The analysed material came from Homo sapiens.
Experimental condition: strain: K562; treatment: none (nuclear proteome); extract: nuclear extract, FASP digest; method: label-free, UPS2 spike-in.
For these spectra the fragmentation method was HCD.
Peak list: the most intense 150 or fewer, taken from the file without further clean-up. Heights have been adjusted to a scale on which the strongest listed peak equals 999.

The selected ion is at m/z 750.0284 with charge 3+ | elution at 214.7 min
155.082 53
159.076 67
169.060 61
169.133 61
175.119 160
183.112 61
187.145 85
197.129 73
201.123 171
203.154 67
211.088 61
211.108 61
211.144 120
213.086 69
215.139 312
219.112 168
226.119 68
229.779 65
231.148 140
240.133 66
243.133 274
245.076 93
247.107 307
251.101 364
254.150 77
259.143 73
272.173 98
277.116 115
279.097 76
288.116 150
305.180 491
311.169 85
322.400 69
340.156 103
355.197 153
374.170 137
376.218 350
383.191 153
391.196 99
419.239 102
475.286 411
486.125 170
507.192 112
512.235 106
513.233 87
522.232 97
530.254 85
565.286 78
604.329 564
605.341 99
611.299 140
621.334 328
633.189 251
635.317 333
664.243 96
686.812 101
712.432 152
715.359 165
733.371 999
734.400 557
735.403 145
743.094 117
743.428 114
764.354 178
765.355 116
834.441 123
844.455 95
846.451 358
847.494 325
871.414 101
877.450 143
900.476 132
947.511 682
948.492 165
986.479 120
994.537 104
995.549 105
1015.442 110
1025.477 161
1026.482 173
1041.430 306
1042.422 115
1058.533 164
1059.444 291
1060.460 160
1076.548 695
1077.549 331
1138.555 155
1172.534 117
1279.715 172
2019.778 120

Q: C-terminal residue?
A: Lysine (K)

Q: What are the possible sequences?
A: EGTIEVEDEGIETLEEVASAK [confident, 99%]

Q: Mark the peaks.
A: y3+ 305.180; y4+ 376.218; y5+ 475.286; y6+ 604.329; y7+ 733.371; y8+ 846.451; y9+ 947.511; y10+ 1076.548; b3+ 288.116; b5+ 530.254; b10+ 1059.444; b11+ 1172.534; y2-NH3+ 201.123; y7-H2O+ 715.359; y10-H2O+ 1058.533; b2-H2O+ 169.060; b4-H2O+ 383.191; b5-H2O+ 512.235; b6-H2O+ 611.299; b10-H2O+ 1041.430; a2+ 159.076; internal TI-CO 187.145; internal TI-H2O 197.129; internal TI 215.139; internal IE 243.133; internal ED 245.076; y10+ 13C 1077.549